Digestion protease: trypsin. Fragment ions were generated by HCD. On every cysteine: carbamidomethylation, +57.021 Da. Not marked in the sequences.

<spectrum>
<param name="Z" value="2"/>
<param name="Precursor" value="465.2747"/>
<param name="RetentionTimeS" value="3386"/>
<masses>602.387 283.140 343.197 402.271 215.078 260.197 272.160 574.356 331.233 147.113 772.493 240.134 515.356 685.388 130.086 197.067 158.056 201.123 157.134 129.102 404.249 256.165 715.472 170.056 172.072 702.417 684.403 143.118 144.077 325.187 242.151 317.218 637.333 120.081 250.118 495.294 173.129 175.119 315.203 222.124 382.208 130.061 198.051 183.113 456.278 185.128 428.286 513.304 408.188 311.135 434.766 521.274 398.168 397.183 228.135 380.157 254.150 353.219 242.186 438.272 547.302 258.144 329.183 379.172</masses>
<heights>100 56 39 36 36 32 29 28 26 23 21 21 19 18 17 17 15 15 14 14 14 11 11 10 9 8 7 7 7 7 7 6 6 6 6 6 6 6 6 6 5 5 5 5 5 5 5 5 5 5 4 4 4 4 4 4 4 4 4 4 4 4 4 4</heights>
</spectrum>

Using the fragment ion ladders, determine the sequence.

At charge 2+, a precursor m/z of 465.2747 gives a neutral mass of 928.535 Da.

y ions in order from the C-terminus, measured from water plus a proton (19.018):
y1 147.113: +128.095 = K
y2 260.197: +113.084 = L/I
y3 331.233: +71.036 = A
y4 402.271: +71.038 = A
y5 515.356: +113.085 = L/I
y6 602.387: +87.031 = S
y7 715.472: +113.085 = L/I
y8 772.493: +57.021 = G
From the last y ion to the whole peptide (MH+): 157.05 = N with the terminal +43.01

b ladder as read from the N-terminus, with a proton (1.007) as the base:
b1 158.056: +157.049 = N with the terminal +43.01
b2 215.078: +57.022 = G

[Carbamyl]-NGLSLAALK is the matched peptide, and its calculated mass is 928.534 Da. The masses do not tell L from I, so that choice is not read from the ladders.

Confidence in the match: 0.99
Fragment ions:
m/z 147.113: y1
m/z 260.197: y2
m/z 331.233: y3
m/z 402.271: y4
m/z 515.356: y5
m/z 602.387: y6
m/z 715.472: y7
m/z 772.493: y8
m/z 158.056: b1
m/z 215.078: b2
m/z 129.102: y1-H2O
m/z 130.086: y1-NH3
m/z 242.186: y2-H2O
m/z 197.067: b2-H2O
m/z 198.051: b2-NH3
m/z 311.135: b3-NH3
m/z 397.183: b4-H2O
m/z 398.168: b4-NH3
m/z 130.061: a1
m/z 157.134: int(LA-CO)
m/z 173.129: int(LS-CO)
m/z 183.113: int(LS-H2O)
m/z 185.128: int(LA)
m/z 201.123: int(LS)
m/z 240.134: int(GLS-H2O)
m/z 254.150: int(SLA-H2O)
m/z 256.165: int(LAA)
m/z 258.144: int(GLS)
m/z 272.160: int(SLA)
m/z 343.197: int(SLAA)